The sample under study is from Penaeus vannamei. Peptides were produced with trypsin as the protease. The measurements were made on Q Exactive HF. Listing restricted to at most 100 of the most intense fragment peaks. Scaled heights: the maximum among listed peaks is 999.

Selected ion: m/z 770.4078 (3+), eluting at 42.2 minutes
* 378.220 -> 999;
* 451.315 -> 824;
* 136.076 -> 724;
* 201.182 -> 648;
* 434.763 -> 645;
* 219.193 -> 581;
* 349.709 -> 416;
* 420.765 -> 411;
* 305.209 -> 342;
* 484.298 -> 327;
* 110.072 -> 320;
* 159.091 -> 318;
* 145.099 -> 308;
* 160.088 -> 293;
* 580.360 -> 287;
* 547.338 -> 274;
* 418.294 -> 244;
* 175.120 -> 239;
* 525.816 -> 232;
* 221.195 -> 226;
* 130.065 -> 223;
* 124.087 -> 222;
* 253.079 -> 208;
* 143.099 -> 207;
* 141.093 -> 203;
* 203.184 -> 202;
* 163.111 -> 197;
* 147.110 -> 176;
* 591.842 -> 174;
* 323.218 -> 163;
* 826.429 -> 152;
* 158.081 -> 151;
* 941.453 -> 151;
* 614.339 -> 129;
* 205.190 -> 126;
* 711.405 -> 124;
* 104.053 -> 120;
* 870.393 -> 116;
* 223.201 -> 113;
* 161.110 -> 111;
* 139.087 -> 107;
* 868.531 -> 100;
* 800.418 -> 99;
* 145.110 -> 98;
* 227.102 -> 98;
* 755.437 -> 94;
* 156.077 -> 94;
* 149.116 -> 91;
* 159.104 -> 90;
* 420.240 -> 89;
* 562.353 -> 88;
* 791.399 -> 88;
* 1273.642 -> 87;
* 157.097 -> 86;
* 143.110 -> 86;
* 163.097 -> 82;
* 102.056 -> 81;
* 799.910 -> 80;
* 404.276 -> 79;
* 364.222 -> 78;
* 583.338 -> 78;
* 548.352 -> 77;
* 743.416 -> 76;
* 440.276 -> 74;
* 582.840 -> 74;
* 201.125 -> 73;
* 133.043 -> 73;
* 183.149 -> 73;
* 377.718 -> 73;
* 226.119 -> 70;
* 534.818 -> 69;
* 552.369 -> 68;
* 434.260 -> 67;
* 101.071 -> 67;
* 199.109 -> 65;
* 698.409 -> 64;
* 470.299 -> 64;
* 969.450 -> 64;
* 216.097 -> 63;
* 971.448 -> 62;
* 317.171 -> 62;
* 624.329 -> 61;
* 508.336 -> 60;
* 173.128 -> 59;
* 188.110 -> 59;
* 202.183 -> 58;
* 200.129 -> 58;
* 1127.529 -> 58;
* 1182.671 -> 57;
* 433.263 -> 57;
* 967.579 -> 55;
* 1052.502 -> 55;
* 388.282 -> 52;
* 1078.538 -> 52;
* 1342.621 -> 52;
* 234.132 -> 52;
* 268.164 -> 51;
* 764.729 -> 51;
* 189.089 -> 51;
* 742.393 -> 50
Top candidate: [+304.2054]-IEHGIITNWDDMEK[+304.2054] (confidence 0.99)
Precursor error: +1.4 ppm
Intensity explained: 30%
Bond coverage: 10 of 13
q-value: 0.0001
Measured neutral mass: 2308.202 Da
Termini: one end was not made by the enzyme
Stretches of unproven order: H3-I6
Marked peaks:
102.056  E immonium
104.053  M immonium
110.072  H immonium
159.091  W immonium
305.209  intact tag
418.294  b1
451.315  y1
484.298  b6++
525.816  b7-H2O++
534.818  b7++
547.338  b2
562.353  y2-H2O
580.360  y2
582.840  b8-H2O++
583.338  b8-NH3++
591.842  b8++
711.405  y3
742.393  b10++
764.729  precursor-NH3+++
791.399  b11-NH3++
799.910  b11++
800.418  b11++ isotope
826.429  y4
941.453  y5
967.579  b6
1127.529  y6
1182.671  b8
1342.621  y8